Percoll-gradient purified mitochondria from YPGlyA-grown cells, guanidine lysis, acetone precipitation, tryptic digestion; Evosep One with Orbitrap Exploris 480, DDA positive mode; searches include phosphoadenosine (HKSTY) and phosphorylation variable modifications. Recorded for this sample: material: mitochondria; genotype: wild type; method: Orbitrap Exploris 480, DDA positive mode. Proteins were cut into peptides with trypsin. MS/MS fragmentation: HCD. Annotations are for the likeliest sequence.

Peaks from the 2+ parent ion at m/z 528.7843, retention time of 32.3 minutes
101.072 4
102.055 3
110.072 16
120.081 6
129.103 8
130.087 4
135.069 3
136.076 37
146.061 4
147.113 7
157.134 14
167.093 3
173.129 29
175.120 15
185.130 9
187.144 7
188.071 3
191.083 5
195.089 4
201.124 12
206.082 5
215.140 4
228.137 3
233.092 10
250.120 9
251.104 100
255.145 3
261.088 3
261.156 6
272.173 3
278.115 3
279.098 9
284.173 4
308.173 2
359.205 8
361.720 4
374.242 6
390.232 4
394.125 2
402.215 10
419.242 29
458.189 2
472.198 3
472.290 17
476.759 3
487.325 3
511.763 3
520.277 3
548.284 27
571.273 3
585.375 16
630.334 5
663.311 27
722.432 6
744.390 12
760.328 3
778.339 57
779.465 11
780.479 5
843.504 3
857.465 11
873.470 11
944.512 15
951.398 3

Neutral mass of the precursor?
Applying (m/z − 1.00728) × 2 yields 1055.554 Da.

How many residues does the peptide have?
It has 9 residues.

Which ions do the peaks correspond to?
{"y1": 175.120, "y2": 272.173, "y3": 359.205, "y4": 472.290, "y5": 585.375, "y6": 722.432, "y6(2+)": 361.720, "y7": 779.465, "y7(2+)": 390.232, "b2": 278.115, "b4": 472.198, "y2-NH3": 255.145, "y4-NH3(2+)": 228.137, "b2-NH3": 261.088, "a2": 250.120, "precursor-NH3(2+)": 520.277, "int. GHI": 308.173, "imm H": 110.072, "imm Y": 136.076}

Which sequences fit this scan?
NYGHIISPR (prob. 99%)

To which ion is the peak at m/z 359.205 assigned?
The signal at m/z 359.205 corresponds to y3, namely the last 3 residues (SPR), charge 1+.

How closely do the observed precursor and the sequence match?
The error is +2.7 ppm, given a calculated m/z of 528.7829.